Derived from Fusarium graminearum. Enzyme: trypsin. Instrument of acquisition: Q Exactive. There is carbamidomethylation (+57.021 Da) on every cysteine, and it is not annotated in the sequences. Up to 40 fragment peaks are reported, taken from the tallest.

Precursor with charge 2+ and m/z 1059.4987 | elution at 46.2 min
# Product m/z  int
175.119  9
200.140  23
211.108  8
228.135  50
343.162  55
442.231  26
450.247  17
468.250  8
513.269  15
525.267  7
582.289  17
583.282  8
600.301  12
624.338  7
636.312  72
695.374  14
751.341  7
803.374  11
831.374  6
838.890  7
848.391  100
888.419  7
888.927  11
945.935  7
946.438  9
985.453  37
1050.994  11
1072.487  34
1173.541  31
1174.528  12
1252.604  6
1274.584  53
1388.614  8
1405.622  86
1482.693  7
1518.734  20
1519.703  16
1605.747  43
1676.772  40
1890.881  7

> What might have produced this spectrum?
NLDVASIMTTSHPDGEFQR (prob. 99%)

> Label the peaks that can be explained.
y_1 +R at 175.119, y_3 +FQ at 450.247, y_5 +GE at 636.312, y_6 +D at 751.341, y_7 +P at 848.391, y_8 +H at 985.453, y_9 +S at 1072.487, y_10 +T at 1173.541, y_11 +T at 1274.584, y_12 +M at 1405.622, y_14 +SI at 1605.747, y_14²⁺ at 803.374, y_15 +A at 1676.772, y_15²⁺ at 838.890, y_16²⁺ +V at 888.419, y_17 +D at 1890.881, y_17²⁺ at 945.935, b_2 +NL at 228.135, b_3 +D at 343.162, b_4 +V at 442.231, b_5 +A at 513.269, b_6 +S at 600.301, b_14 at 1482.693, y_7-NH3 at 831.374, b_2-NH3 at 211.108, b_6-H2O at 582.289, b_7-H2O at 695.374, b_12-H2O at 1252.604, a_2 at 200.140, prec-NH3²⁺ at 1050.994, y_16²⁺ isotope at 888.927, y_17²⁺ isotope at 946.438